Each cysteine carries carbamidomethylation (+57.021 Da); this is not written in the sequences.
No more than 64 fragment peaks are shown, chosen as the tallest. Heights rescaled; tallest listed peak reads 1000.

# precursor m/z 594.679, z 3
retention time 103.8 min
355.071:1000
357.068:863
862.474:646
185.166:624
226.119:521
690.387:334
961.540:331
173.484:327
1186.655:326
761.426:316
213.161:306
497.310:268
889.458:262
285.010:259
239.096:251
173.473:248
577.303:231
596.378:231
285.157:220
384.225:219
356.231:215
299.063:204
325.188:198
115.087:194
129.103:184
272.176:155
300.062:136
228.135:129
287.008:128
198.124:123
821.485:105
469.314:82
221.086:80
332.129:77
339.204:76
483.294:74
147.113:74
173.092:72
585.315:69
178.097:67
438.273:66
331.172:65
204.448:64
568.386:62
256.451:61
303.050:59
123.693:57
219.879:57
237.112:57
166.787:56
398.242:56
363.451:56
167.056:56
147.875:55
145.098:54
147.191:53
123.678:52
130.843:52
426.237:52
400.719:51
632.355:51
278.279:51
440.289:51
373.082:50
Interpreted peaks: 147.11 (y(1)), 577.30 (y(5)), 690.39 (y(6)), 761.43 (y(7)), 862.47 (y(8)), 961.54 (y(9)), 1186.66 (y(11)), 213.16 (b(2)), 440.29 (b(5)), 497.31 (b(6)), 596.38 (b(7)), 821.49 (b(9)), 129.10 (y(1)-H2O), 585.32 (y(11)-NH3²⁺), 185.17 (a(2)), 469.31 (a(6)), 568.39 (a(7)), 228.14 (internal VAG), 285.16 (internal AGVG), 325.19 (internal VPQ), 332.13 (internal MEA), 426.24 (internal PQVT)
Best hit: IVAGVGVPQVTAIMEAVK
Conf.: 99%
Next best: nothing close
Modifications: none
Intensity explained: 42%
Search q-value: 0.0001
Protein match: Inosine-5'-monophosphate dehydrogenase (guaB, Q72D85)
Location: 308-325

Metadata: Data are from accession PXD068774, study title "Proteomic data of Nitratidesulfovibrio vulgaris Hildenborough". The origin of the sample is Nitratidesulfovibrio vulgaris str. Hildenborough. Sample conditions: strain: Hildenborough DSM 644; material: whole cell pellet; treatment: no sulfamethoxazole; dose: 0 µM; medium: hydrogen, acetate, sulfate; time: day 31, late stationary phase; extract: tryptic digest of crude extract. Protein cleavage by trypsin. For these measurements the instrument was Orbitrap Fusion and fragmentation was done by HCD.